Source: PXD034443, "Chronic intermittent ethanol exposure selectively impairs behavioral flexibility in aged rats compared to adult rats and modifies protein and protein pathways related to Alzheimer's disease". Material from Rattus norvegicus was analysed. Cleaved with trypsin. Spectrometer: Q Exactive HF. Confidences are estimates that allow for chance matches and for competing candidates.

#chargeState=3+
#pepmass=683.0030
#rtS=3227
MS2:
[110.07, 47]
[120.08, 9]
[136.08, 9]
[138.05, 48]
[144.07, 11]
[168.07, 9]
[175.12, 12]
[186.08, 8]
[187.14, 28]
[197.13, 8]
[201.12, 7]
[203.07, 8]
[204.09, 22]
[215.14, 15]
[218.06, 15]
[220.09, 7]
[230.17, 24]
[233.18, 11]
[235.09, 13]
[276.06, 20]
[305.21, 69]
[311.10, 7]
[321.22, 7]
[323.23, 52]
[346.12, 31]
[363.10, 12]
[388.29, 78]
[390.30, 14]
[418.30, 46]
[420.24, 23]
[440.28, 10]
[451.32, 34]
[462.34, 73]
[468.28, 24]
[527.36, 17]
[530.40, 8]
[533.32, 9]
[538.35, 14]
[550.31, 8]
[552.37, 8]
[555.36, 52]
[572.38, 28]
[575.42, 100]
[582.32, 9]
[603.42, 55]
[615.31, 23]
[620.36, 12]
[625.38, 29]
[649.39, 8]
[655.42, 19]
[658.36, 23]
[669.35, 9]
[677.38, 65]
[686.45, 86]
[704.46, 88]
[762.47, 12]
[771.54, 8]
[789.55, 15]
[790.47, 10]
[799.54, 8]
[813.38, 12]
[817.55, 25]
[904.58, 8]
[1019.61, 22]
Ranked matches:
- (tmtpro)-YM(ox)C(triox)ENQATISSK(tmtpro) | 25%
Fragment annotation:
m/z 451.32: y1
m/z 538.35: y2
m/z 625.38: y3
m/z 468.28: b1
m/z 615.31: b2
m/z 440.28: a1
m/z 136.08: immonium Y
m/z 305.21: whole tag